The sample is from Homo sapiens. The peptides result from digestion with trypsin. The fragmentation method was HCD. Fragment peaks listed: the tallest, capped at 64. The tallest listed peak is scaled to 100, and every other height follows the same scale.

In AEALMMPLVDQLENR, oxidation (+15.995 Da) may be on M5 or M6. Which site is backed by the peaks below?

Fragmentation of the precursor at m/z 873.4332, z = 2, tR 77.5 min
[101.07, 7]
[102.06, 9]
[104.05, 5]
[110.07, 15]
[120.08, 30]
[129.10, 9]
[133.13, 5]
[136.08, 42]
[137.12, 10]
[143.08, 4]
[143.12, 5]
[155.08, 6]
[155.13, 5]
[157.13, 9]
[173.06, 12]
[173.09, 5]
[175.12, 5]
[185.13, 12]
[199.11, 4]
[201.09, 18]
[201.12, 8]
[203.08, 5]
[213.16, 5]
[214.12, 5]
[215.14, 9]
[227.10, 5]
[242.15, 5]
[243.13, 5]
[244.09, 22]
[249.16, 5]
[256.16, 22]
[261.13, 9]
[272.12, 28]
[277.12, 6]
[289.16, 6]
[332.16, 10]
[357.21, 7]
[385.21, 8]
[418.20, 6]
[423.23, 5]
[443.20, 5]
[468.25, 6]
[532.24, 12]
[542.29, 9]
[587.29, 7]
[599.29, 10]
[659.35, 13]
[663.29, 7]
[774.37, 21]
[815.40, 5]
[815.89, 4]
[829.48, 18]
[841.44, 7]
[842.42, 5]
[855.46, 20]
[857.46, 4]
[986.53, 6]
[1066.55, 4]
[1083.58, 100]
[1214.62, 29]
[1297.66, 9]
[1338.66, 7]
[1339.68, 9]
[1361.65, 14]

Checked against b5+ at 532.24 and y10+ at 1214.62: M5 fits, no fit for M6. The site of modification is M5; the peptide is AEALM[+15.9949]MPLVDQLENR.

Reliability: 99%
Ions assigned: 1083.58 = y9+ | 1214.62 = y10+ | 272.12 = b3+ | 244.09 = int(DQ) | 774.37 = y6+ | 201.09 = b2+ | 1361.65 = y11+ | 659.35 = y5+ | 185.13 = int(AL) | 532.24 = b5+ | 332.16 = int(ALM[+15.9949]) | 599.29 = b6-CH4SO+ | 261.13 = int(LM[+15.9949]) | 542.29 = y9++ | 102.06 = immonium E | 1297.66 = y11-CH4SO+ | 215.14 = int(LE-CO) | 157.13 = int(AL-CO) | 385.21 = b4+ | 841.44 = parent-CH4SO++ | 663.29 = b6+ | 357.21 = a4+ | 101.07 = immonium Q | 468.25 = b5-CH4SO+ | 289.16 = y2+ | 986.53 = y8+ | 418.20 = y3+ | 243.13 = int(LE) | 213.16 = int(LV) | 104.05 = immonium M | 175.12 = y1+ | 242.15 = int(QL) | 173.09 = a2+ | 1066.55 = y9-NH3+